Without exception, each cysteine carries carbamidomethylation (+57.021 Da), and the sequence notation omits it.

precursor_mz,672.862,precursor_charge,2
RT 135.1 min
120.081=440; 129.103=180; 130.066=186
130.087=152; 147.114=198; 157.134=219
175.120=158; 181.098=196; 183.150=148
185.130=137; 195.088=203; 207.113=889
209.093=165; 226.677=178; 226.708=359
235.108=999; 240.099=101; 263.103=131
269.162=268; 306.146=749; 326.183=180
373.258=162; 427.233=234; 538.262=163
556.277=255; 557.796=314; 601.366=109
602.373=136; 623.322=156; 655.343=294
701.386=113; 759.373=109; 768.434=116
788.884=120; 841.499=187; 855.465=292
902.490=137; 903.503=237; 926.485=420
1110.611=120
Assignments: 120.08: immonium F; 157.13: int(AI-CO); 185.13: int(AI); 195.09: int(GH); 207.11: a(2)+; 235.11: b(2)+; 269.16: y(2)+; 306.15: b(3)+; 326.18: y(3)+; 427.23: y(4)+; 538.26: y(5)-H2O+; 556.28: y(5)+; 655.34: y(6)+; 768.43: y(7)+; 855.47: y(8)+; 926.49: y(9)+; 1110.61: y(11)+
Rank 1: SFAIASLVETGHL
Estimated confidence: 99%
Other contenders: -
Share of listed intensity explained: 60%
Bonds covered: 10 of 12
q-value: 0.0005
Protein match: Protein RRP5 homolog (PDCD11, Q14690)
Taxon: Homo sapiens
Measured neutral mass: 1343.709 Da

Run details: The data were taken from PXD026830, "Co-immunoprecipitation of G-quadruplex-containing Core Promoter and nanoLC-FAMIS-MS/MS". organism=Homo sapiens. Experimental condition: strain: HEK293T; material: nuclear extract; extract: pull-down with biotinylated G4-containing core promoter DNA; treatment: vehicle (DMSO). Protease: trypsin. Recorded with HCD fragmentation (instrument: Orbitrap Exploris 480).